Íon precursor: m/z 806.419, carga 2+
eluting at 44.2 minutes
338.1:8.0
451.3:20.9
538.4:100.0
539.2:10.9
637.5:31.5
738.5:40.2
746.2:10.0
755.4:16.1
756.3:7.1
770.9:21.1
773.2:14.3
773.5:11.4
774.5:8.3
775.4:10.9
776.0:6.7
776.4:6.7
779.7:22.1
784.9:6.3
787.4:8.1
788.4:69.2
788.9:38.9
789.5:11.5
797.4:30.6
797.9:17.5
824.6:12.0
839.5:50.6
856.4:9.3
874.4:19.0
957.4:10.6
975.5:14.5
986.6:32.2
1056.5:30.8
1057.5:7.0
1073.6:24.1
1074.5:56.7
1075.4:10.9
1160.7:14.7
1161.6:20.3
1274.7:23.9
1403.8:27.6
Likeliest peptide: AHENSSFTTVSK[TMTpro] 99%
Modifications: a TMTpro tag on K12
Molecular formula: C63[13C]7H111N17[15N]2O24
Calculated monoisotopic mass: 1610.8225 Da
Taxon: Streptomyces formicae
Measured neutral mass: 1610.823 Da
Annotation: 338.1: b3; 451.3: y1; 538.4: y2; 539.2: b5; 637.5: y3; 738.5: y4; 755.4: b7-18; 770.9: y11^2; 797.4: p-18^2; 839.5: y5; 856.4: b8-18; 874.4: b8; 957.4: b9-18; 975.5: b9; 986.6: y6; 1056.5: b10-18; 1073.6: y7; 1074.5: b10; 1075.4: b10 isotope; 1160.7: y8; 1161.6: b11; 1274.7: y9; 1403.8: y10

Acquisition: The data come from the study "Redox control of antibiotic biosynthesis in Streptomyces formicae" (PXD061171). Source organism: Streptomyces formicae. Conditions of this sample: material: whole-cell biomass; medium: SFM agar; time: 5 days growth. Digestion: trypsin. Spectra from Orbitrap Eclipse, fragmentation method CID. Low-resolution MS/MS; allow 0.5 m/z on fragment masses.